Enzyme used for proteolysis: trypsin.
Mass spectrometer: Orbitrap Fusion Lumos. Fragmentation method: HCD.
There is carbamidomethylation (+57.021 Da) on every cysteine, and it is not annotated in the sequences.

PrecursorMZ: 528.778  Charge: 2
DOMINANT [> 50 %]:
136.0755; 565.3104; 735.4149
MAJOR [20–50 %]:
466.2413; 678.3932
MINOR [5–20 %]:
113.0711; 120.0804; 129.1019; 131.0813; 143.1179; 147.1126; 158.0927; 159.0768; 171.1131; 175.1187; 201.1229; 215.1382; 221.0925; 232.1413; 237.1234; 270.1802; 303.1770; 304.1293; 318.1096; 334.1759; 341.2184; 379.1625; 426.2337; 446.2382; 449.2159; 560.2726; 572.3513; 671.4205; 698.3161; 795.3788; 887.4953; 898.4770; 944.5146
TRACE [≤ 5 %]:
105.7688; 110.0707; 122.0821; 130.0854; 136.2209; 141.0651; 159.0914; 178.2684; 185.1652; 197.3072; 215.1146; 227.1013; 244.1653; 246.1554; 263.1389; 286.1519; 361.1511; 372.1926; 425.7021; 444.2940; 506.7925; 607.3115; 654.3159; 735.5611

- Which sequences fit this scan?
  GTYGIVYAGR, probability 0.99

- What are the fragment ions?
  a2 131.0813, imm(Y) 136.0755, b2-H2O 141.0651, int(GI-CO) 143.1179, y1-NH3 158.0927, b2 159.0768, int(GI) 171.1131, y1 175.1187, y2-NH3 215.1146, int(YG) 221.0925, y2 232.1413, int(VY) 263.1389, int(GIV) 270.1802, y3-NH3 286.1519, y3 303.1770, b3-H2O 304.1293, int(YGI) 334.1759, b4-H2O 361.1511, b4 379.1625, y4-NH3 449.2159, y4 466.2413, y5 565.3104, y6 678.3932, y7 735.4149, y8 898.4770

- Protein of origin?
  Mitogen-activated protein kinase kinase kinase 15 (MAP3K15, Q6ZN16), residues 661 to 670; it is shared, with other genes numbering 1.

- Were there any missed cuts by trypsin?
  Zero missed sites.